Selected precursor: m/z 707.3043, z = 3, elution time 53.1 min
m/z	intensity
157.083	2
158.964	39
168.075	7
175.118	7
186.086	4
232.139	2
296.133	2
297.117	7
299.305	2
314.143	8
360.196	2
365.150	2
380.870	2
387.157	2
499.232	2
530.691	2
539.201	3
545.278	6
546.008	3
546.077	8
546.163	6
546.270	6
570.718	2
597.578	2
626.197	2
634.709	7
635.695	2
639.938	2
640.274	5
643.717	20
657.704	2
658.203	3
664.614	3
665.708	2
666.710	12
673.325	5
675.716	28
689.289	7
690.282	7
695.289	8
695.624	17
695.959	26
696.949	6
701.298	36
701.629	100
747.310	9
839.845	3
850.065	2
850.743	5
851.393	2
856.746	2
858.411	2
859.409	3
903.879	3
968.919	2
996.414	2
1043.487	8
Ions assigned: b2-H2O at 168.075, y1 at 175.118, b2 at 186.086, y2 at 232.139, b3-H2O at 296.133, b3-NH3 at 297.117, b3 at 314.143, y3 at 360.196, y5 at 545.278, y18^3 at 664.614, y6 at 673.325, precursor-H2O^3 at 701.298, precursor-NH3^3 at 701.629, y13^2 at 747.310, y15^2 at 839.845, y8 at 858.411, y16^2 at 903.879, y18^2 at 996.414, y10 at 1043.487
Best match: QGQQGQPWEGQGQQGQQGR, carrying a calcium ion in place of two protons (+37.947 Da) at an undetermined site
Probability correct: 0.90
Lower-ranked matches: none

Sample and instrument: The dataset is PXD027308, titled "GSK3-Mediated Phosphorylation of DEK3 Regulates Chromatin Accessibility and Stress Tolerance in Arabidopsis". Organism of origin: Arabidopsis thaliana. The sample: material: seedling nuclei; time: 10 days old; genotype: DEK3 T313D-GFP (phospho-mimic); treatment: GFP immunoprecipitation; extract: anti-GFP pull-down of cross-linked nuclear extract. enzyme=trypsin. The measurements used Q Exactive as the mass spectrometer and HCD for fragmentation.